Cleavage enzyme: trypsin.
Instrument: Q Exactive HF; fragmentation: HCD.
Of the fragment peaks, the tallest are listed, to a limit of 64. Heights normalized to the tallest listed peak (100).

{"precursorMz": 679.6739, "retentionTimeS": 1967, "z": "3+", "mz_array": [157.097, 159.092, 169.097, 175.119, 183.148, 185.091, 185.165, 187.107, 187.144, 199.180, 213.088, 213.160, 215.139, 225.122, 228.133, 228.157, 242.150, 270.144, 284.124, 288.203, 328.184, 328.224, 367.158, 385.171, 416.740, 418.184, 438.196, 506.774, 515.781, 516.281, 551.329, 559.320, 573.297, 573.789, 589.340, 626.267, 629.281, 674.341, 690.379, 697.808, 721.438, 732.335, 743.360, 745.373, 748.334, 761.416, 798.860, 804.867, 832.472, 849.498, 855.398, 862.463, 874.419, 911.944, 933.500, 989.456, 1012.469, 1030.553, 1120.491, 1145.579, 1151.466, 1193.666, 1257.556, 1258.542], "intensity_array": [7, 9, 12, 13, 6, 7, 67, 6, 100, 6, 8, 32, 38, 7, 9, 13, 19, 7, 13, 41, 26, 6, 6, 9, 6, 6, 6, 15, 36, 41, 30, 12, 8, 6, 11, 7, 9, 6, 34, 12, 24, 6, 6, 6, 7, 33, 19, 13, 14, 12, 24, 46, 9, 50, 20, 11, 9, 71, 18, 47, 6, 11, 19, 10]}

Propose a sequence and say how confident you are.
TILLTTHHMDEADVLGDR [99%]

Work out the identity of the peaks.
{"187.144": "a2", "1030.553": "b9-18", "911.944": "y16^2", "1145.579": "b10-18", "516.281": "b9-18^2 M+1", "215.139": "b2", "515.781": "b9-18^2", "855.398": "y15^2", "798.860": "y14^2", "1257.556": "y11", "1120.491": "y10", "175.119": "y1", "559.320": "y5", "697.808": "y12^2", "989.456": "y9", "629.281": "y11^2", "874.419": "y8", "573.297": "b10-18^2", "748.334": "y13^2", "674.341": "y6", "328.224": "b3"}
Probable co-eluting peptide: VIDPATATSVDLR (2+, m/z 679.37): b2 213.160, y2 288.203, y6 690.379, y7 761.416, y8 862.463, y9 933.500